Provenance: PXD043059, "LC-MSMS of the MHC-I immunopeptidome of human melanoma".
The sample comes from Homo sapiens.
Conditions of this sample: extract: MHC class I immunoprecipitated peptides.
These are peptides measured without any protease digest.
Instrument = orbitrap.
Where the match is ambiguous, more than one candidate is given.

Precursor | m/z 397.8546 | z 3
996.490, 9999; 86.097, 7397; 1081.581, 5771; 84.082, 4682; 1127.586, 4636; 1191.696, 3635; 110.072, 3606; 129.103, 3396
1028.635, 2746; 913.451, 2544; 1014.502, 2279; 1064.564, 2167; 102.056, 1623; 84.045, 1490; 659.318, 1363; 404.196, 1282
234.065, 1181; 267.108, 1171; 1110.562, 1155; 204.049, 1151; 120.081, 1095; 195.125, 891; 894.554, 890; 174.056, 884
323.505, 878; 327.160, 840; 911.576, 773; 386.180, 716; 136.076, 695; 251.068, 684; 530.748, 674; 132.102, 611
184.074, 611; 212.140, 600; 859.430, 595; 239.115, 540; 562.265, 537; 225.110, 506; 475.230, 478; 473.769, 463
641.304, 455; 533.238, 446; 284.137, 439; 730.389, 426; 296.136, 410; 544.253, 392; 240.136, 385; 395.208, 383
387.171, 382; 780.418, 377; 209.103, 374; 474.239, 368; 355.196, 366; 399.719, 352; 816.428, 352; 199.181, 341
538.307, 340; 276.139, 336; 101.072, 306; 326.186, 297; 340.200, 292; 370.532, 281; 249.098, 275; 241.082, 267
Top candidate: KM(+15.99)QEPSAHTF - 90%
Modified residues: oxidation on M2
Theoretical neutral mass: 1190.5390 Da
Precursor mass error: +2.5 ppm
Bonds covered: 5 of 9
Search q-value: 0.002
Protein: Regulator of G-protein signaling 19 (RGS19, P49795)
Order not shown by the fragments: K1-M2, A7-F10
Ions assigned: 84.045 (imm E-H2O) | 84.082 (imm K-NH3) | 101.072 (imm Q) | 102.056 (imm E) | 110.072 (imm H) | 120.081 (imm F) | 212.140 (b2-CH4SO) | 276.139 (b2) | 340.200 (b3-CH4SO) | 387.171 (b3-NH3) | 404.196 (b3) | 475.230 (y4) | 533.238 (b4) | 544.253 (y5-H2O) | 562.265 (y5) | 641.304 (y6-H2O) | 659.318 (y6)